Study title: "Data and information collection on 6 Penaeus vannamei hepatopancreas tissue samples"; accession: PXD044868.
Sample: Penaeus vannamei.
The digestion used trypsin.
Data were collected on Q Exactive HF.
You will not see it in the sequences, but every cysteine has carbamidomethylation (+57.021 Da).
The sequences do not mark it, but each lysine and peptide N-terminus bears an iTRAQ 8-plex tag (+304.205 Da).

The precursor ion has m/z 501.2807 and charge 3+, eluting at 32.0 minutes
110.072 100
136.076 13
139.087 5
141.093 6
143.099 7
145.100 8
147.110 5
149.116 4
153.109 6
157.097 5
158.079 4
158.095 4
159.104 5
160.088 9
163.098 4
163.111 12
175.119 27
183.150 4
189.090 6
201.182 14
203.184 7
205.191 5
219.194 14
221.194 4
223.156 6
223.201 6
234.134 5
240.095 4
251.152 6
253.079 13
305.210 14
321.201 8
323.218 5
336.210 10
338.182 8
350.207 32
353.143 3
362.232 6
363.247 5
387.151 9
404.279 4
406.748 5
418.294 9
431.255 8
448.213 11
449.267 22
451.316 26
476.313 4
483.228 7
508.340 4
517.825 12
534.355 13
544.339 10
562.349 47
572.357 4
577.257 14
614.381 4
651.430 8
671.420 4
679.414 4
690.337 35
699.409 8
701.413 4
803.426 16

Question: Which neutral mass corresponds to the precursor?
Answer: It is 1500.820 Da, since (m/z − 1.00728) × 3 gives that value.

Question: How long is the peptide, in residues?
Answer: Residue count: 11.

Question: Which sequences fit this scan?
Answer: GSLHILETGDR
Confidence: 0.99

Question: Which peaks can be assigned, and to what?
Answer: imm(H) = 110.072, y1-NH3 = 158.095, y1 = 175.119, int(LH-CO) = 223.156, int(LH) = 251.152, intact tag = 305.210, int(SLH) = 338.182, b4^2+ = 350.207, b1 = 362.232, b5^2+ = 406.748, b2-H2O = 431.255, y4 = 448.213, b2 = 449.267, a3 = 534.355, b3-H2O = 544.339, b3 = 562.349, y5 = 577.257, y6 = 690.337, b4 = 699.409, y7 = 803.426